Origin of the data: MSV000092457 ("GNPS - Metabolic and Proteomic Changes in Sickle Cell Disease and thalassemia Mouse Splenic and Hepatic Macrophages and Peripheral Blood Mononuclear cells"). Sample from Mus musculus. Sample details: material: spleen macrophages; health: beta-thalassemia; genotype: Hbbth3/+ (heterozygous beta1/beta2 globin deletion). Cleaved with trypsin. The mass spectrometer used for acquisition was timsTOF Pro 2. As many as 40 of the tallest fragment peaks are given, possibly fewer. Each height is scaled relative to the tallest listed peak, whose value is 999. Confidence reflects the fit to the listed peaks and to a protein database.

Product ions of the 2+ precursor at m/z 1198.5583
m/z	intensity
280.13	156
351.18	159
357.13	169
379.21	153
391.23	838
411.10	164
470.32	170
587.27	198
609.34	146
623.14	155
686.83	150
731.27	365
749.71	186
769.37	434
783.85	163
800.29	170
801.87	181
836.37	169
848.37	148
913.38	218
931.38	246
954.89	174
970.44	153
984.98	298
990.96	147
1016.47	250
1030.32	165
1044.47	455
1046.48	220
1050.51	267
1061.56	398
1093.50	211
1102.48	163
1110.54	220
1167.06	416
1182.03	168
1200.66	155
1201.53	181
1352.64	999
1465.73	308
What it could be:
* GYEAM(ox)YSLLGNANGAVC(cam)AFPFK - 0.90
Elemental formula: C108H158N26O32S2
Monoisotopic mass: 2395.0977 Da
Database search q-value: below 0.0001
Protein match: Macrophage mannose receptor 1 (Mrc1, Q61830)
Protein's organism: Mus musculus
Measured neutral mass: 2395.102 Da
Residues whose order the peaks leave open: G1-Y6, S7-L8, G10-A12, N13-V16, A18-F19, P20-K22
Fragment assignments: 1352.64: y13, 391.23: y3, 1044.47: b9, 769.37: y6, 731.27: b6, 1465.73: y14, 1016.47: a9, 931.38: b8, 1110.54: y10, 1093.50: y10-NH3, 800.29: b7-H2O, 609.34: y5